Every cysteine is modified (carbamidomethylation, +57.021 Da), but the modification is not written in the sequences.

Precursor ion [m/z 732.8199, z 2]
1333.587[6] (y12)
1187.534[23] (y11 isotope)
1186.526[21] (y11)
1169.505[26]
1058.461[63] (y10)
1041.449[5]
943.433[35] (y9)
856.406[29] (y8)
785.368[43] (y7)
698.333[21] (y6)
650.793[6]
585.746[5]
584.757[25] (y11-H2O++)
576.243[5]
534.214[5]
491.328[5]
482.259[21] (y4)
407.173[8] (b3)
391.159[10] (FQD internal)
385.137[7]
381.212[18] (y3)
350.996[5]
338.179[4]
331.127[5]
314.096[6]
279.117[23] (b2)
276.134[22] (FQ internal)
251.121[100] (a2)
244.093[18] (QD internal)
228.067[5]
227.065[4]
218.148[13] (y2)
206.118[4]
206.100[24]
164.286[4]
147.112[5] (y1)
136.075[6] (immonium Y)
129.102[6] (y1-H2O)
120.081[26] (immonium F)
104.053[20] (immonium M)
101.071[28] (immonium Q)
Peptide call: MFQDSASSETYAK (secure)
Chemical formula: C62H93N15O24S; Monoisotopic mass: 1463.6239 Da; Intensity explained: 82%; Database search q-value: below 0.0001; Source protein: Glycerol kinase (glpK, A0ABM5LU50); Position in protein: 321-333; Taxon: Bacillus atrophaeus; Precursor neutral mass: 1463.625 Da; Order not shown by the fragments: S8-E9

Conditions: Organism: Bacillus atrophaeus ATCC 9372. Conditions of this sample: strain: ATCC 9372; material: spores; extract: SDS-PAGE single band, trypsin digest. The peptides result from digestion with trypsin. The instrument was Q Exactive HF.